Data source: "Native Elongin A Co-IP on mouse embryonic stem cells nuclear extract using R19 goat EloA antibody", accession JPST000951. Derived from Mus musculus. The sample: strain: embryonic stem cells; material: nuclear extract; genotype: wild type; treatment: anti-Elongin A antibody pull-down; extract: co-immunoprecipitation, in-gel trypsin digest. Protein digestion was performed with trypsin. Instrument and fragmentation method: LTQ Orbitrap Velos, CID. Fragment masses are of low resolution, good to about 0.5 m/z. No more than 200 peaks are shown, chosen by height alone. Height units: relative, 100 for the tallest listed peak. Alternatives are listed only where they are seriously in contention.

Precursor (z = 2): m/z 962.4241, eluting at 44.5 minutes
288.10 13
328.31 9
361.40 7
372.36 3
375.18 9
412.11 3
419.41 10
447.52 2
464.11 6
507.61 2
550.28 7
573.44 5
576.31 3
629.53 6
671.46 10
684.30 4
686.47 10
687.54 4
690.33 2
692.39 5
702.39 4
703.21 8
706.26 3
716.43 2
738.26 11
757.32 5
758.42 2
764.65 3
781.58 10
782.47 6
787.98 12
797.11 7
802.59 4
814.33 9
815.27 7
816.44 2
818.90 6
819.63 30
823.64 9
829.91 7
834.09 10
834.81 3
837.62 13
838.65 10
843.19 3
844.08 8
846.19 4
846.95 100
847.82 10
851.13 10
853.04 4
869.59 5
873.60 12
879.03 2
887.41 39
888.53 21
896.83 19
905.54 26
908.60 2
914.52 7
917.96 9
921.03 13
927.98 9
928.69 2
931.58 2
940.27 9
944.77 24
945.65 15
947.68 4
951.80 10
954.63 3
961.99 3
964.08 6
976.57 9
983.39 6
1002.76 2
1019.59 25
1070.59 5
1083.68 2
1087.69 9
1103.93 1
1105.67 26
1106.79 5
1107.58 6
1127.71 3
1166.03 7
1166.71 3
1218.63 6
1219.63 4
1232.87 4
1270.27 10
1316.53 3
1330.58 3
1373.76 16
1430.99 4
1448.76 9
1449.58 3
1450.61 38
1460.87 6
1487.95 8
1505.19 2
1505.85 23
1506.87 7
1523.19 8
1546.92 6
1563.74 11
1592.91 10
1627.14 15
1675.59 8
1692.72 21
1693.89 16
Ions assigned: 361.40: y3; 576.31: y5; 819.63: y7; 1019.59: y9; 1166.71: y10; 1448.76: y13; 1505.85: y14; 1592.91: y15; 419.41: b4; 573.44: b6; 905.54: b9; 976.57: b10; 1105.67: b11; 1563.74: b15; 1692.72: b16; 802.59: y7-NH3; 931.58: y8-NH3; 887.41: b9-H2O; 1087.69: b11-H2O; 1330.58: b13-H2O; 1546.92: b15-NH3; 1106.79: b11 13C; 1506.87: y14 13C; 1693.89: b16 13C
Match: AM[+15.9949]LSGPGQFAENETNEVN
How sure: very high
Other possibilities: none in contention
Modifications: oxidation on M2
Monoisotopic mass: 1922.8316 Da
Precursor error: +1.1 ppm
Matched intensity: 30%
Backbone bonds with an ion: 11 of 17
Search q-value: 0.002
Observed mass: 1922.834 Da